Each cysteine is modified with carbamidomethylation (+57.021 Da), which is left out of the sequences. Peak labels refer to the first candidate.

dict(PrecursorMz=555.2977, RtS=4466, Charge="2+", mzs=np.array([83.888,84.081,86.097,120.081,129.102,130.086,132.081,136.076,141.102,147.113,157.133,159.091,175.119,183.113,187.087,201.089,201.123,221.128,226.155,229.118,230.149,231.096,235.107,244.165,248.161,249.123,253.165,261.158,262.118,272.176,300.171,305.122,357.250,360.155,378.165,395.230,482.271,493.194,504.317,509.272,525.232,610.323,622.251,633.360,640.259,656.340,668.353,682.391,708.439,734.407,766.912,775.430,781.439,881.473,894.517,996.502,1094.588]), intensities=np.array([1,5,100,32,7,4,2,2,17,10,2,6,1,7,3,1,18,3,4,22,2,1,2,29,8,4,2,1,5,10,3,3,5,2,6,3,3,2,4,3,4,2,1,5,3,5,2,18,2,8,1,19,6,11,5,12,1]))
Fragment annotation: 84.081 (immonium K-17), 86.097 (immonium L/I), 120.081 (immonium F), 129.102 (y1-18), 130.086 (y1-17), 147.113 (y1), 201.123 (a2), 221.128 (internal-FT-28), 226.155 (y2-18), 229.118 (b2), 231.096 (internal-TE), 244.165 (y2), 249.123 (internal-FT), 261.158 (internal-FL), 357.250 (y3), 360.155 (internal-FTE-18), 378.165 (internal-FTE), 493.194 (internal-DFTE), 504.317 (y4), 525.232 (internal-FTEF), 633.360 (y5), 734.407 (y6), 881.473 (y7), 996.502 (y8)
Match: IDFTEFLPK
Certainty: 99%
Close rivals: none
Formula: C54H80N10O15 | Calculated monoisotopic mass: 1108.5805 Da | Precursor mass error: +0.3 ppm | Bonds covered: 8 of 8 | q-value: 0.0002 | From protein: HotDog ACOT-type domain-containing protein (PSYICH_LOCUS775, A0A9P0G5K2) | Protein positions: 172-180 | Organism: Psylliodes chrysocephalus
Probable second peptide in the scan: IWLRPDIIFNFTK [z=3] - 248.161 (y2), 300.171 (b2), 395.230 (y3), 509.272 (y4), 656.340 (y5), 781.439 (b6), 894.517 (b7), 1094.588 (y9)

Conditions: The sample under study is from Psylliodes chrysocephalus. The sample: material: whole body, adult females (pool of 4). Proteins were cut into peptides with trypsin. Fragmentation by HCD; spectra measured on Q Exactive.